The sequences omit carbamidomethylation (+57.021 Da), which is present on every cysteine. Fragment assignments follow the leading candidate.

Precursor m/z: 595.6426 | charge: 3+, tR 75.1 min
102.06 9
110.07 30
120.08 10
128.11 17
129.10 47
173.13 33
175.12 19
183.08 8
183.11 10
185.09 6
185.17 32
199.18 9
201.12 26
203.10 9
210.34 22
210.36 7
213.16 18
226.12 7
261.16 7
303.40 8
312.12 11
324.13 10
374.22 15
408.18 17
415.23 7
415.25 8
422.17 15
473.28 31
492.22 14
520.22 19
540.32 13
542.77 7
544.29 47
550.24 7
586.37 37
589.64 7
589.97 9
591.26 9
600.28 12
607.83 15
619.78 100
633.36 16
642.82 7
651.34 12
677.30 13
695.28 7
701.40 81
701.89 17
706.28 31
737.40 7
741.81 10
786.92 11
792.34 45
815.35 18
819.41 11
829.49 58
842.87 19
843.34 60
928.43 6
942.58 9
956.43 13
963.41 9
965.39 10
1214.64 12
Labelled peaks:
* 175.12 = y1
* 374.22 = y3
* 473.28 = y4
* 586.37 = y5
* 701.40 = y6
* 829.49 = y7
* 415.25 = y7++
* 942.58 = y8
* 540.32 = y9++
* 633.36 = y11++
* 701.89 = y12++
* 737.40 = y13++
* 183.08 = b2
* 312.12 = b3
* 520.22 = b5
* 591.26 = b6
* 706.28 = b7
* 843.34 = b8
* 422.17 = b8++
* 956.43 = b9
* 542.77 = b10++
* 600.28 = b11++
* 492.22 = a5
* 815.35 = a8
* 928.43 = a9
* 589.64 = p-H2O+++
* 589.97 = p-NH3+++
* 185.17 = internal IV-CO
* 213.16 = internal IV
* 324.13 = internal HAD
* 102.06 = immonium E
* 110.07 = immonium H
Call: [-17.0265]-QAEAHADHIKDIVAQR, 99%
PTMs: cyclisation to pyroglutamate on the N-terminus | Chemical formula: C76H121N25O25 | Share of listed intensity explained: 53% | Protein match: MICOS complex subunit Mic60 (Mitofilin, P91928) | Protein positions: 474-489

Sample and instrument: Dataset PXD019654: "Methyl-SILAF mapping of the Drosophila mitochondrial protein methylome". Derived from Drosophila melanogaster. The protease used was trypsin. Precursor fragmentation: HCD.